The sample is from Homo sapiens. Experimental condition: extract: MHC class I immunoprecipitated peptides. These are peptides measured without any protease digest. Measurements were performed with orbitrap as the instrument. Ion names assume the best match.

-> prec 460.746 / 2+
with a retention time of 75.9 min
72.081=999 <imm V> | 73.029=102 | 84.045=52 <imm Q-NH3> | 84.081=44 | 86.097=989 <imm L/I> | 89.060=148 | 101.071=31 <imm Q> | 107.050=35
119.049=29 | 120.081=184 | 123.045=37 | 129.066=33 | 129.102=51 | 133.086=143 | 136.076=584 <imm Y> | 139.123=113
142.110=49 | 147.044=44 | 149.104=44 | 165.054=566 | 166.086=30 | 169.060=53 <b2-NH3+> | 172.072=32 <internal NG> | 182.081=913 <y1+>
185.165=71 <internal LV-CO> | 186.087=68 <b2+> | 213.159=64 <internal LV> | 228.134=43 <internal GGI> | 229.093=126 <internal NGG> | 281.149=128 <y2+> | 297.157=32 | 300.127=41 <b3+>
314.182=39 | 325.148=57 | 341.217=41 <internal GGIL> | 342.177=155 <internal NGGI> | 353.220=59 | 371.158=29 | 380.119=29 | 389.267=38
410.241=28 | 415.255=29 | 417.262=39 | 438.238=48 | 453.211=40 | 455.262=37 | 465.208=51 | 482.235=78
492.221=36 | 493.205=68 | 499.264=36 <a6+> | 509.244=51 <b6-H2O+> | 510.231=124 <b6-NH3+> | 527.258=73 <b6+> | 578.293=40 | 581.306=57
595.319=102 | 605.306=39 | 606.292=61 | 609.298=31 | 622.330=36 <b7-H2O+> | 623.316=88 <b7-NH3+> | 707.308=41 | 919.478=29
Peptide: GQNGGILVY
Confidence in the match: 99%
Not ruled out: none
PTMs: none | Bond coverage: 5 of 8 | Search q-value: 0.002 | Neutral mass: 919.477 Da